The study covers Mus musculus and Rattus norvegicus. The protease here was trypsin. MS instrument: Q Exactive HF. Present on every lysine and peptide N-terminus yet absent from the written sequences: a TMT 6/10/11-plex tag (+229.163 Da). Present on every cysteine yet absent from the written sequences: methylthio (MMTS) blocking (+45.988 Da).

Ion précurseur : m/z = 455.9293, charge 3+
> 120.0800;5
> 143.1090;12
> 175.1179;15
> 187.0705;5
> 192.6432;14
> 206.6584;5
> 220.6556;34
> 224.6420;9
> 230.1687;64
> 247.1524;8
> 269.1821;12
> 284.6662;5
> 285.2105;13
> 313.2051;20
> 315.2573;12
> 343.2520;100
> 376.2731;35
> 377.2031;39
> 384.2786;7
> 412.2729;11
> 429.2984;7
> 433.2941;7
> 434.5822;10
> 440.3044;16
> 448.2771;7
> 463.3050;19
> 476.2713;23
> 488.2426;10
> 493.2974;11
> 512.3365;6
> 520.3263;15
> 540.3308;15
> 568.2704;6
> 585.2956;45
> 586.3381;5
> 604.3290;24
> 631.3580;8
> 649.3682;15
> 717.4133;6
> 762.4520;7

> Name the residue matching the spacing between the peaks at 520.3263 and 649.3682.
The residue matching the gap of 129.0419 is glutamate (E), residue mass 129.0426.

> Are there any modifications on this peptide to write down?
Yes, record oxidation on M1.

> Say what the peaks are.
376.27 -> y1, 463.31 -> y2, 520.33 -> y3, 649.37 -> y4, 762.45 -> y5, 377.20 -> b1, 476.27 -> b2, 604.33 -> b3, 717.41 -> b4, 631.36 -> y4-H2O, 412.27 -> b2-CH4SO, 540.33 -> b3-CH4SO, 448.28 -> a2, 230.17 -> cleaved tag

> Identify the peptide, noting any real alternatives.
M[Oxidation]VQLEGSK
Conf.: very high

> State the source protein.
6-phosphogluconate dehydrogenase, decarboxylating (Pgd, P85968, Rattus norvegicus), residues 309 to 316; number of other genes with the same peptide: 1.

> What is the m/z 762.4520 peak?
What appears at m/z 762.4520 is y5, namely the last 5 residues (LEGSK), charge 1+.

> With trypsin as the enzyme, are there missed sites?
Count: 0.